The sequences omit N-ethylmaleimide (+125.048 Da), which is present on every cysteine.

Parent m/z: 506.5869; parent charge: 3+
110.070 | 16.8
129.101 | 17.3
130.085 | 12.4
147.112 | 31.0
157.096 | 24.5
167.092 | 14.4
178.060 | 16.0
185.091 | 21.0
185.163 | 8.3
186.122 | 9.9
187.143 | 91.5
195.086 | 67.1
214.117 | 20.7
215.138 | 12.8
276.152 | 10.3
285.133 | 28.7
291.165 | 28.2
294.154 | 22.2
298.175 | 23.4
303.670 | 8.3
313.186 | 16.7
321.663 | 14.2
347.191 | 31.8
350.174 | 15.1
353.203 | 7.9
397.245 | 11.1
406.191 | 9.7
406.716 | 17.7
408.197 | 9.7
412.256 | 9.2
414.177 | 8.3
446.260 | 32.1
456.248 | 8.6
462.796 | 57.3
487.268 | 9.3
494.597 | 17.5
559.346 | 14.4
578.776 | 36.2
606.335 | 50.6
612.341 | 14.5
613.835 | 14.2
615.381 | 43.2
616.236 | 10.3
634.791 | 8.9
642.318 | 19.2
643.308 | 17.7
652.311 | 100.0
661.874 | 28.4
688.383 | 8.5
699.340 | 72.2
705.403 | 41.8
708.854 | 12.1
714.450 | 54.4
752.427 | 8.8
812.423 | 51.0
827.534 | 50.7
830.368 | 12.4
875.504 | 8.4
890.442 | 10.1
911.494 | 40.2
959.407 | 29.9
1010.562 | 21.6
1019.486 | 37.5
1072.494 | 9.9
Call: TIFHESDELVAEK (confident, 99%)
PTMs: none | Precursor error: -1.4 ppm | Residues whose order the peaks leave open: S6-D7
Peak annotations:
110.070 | 16.8 (immonium H)
129.101 | 17.3 (y(1)-H2O)
130.085 | 12.4 (y(1)-NH3)
147.112 | 31.0 (y(1))
157.096 | 24.5 (none)
167.092 | 14.4 (none)
178.060 | 16.0 (none)
185.091 | 21.0 (none)
185.163 | 8.3 (none)
186.122 | 9.9 (none)
187.143 | 91.5 (a(2))
195.086 | 67.1 (none)
214.117 | 20.7 (none)
215.138 | 12.8 (b(2))
276.152 | 10.3 (y(2))
285.133 | 28.7 (none)
291.165 | 28.2 (none)
294.154 | 22.2 (none)
298.175 | 23.4 (none)
303.670 | 8.3 (none)
313.186 | 16.7 (none)
321.663 | 14.2 (none)
347.191 | 31.8 (y(3))
350.174 | 15.1 (none)
353.203 | 7.9 (none)
397.245 | 11.1 (none)
406.191 | 9.7 (none)
406.716 | 17.7 (none)
408.197 | 9.7 (none)
412.256 | 9.2 (none)
414.177 | 8.3 (int FHE)
446.260 | 32.1 (y(4))
456.248 | 8.6 (none)
462.796 | 57.3 (none)
487.268 | 9.3 (none)
494.597 | 17.5 (none)
559.346 | 14.4 (y(5))
578.776 | 36.2 (y(10)^2)
606.335 | 50.6 (none)
612.341 | 14.5 (none)
613.835 | 14.2 (none)
615.381 | 43.2 (none)
616.236 | 10.3 (none)
634.791 | 8.9 (none)
642.318 | 19.2 (none)
643.308 | 17.7 (y(11)-H2O^2)
652.311 | 100.0 (y(11)^2)
661.874 | 28.4 (none)
688.383 | 8.5 (y(6))
699.340 | 72.2 (none)
705.403 | 41.8 (none)
708.854 | 12.1 (y(12)^2)
714.450 | 54.4 (none)
752.427 | 8.8 (none)
812.423 | 51.0 (none)
827.534 | 50.7 (none)
830.368 | 12.4 (b(7))
875.504 | 8.4 (none)
890.442 | 10.1 (y(8))
911.494 | 40.2 (none)
959.407 | 29.9 (b(8))
1010.562 | 21.6 (none)
1019.486 | 37.5 (y(9))
1072.494 | 9.9 (b(9))

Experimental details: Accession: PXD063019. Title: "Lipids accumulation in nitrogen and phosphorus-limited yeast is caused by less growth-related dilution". The study's record names Yarrowia lipolytica and Rhodotorula toruloides. Recorded for this sample: strain: IFO0880; material: cells; method: label-free data-dependent acquisition, Orbitrap Fusion Lumos. Cleaved with trypsin. The technique used to fragment the peptides was HCD.